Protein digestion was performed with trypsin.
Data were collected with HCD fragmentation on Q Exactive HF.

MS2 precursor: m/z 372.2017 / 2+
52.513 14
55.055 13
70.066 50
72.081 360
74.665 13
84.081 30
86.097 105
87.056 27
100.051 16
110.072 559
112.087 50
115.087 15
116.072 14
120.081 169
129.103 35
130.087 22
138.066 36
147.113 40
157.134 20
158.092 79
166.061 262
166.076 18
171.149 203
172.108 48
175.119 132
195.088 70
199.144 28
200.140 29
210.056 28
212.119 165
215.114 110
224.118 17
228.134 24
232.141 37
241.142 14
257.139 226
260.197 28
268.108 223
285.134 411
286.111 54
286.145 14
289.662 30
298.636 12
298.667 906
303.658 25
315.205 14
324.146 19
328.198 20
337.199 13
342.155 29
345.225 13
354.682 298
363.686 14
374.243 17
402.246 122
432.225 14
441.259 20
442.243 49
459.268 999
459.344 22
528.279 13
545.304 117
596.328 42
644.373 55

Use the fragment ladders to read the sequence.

The precursor at m/z 372.2017, charge 2+, has a neutral mass of 742.389 Da.

Reading from the C-terminal end, the y series starts at water plus a proton (19.018):
y1 175.119: +156.101 = R
y2 232.141: +57.022 = G
y3 345.225: +113.084 = L/I
y4 402.246: +57.021 = G
y5 459.268: +57.022 = G
y6 596.328: +137.060 = H
Remaining mass between the last y ion and MH+: 147.07 = F

For the b series, read from the N-terminus and start from a proton (1.007):
b2 285.134: +284.127 = a gap, perhaps F + H
b3 342.155: +57.021 = G

The matched peptide reads FHGGIGR and has a calculated mass of 742.387 Da. The masses do not tell L from I, so that choice is not read from the ladders.

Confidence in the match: 99%
Labelled peaks:
- 175.12: y(1) +R
- 232.14: y(2) +G
- 345.23: y(3) +I
- 402.25: y(4) +G
- 459.27: y(5) +G
- 596.33: y(6) +H
- 298.67: y(6)^2
- 285.13: b(2) +FH
- 342.16: b(3) +G
- 158.09: y(1)-NH3
- 215.11: y(2)-NH3
- 328.20: y(3)-NH3
- 442.24: y(5)-NH3
- 324.15: b(3)-H2O
- 257.14: a(2)
- 363.69: parent-NH3^2
- 195.09: internal-HG
- 228.13: internal-GGI
- 86.10: imm L/I
- 110.07: imm H
- 112.09: imm R-NH3
- 120.08: imm F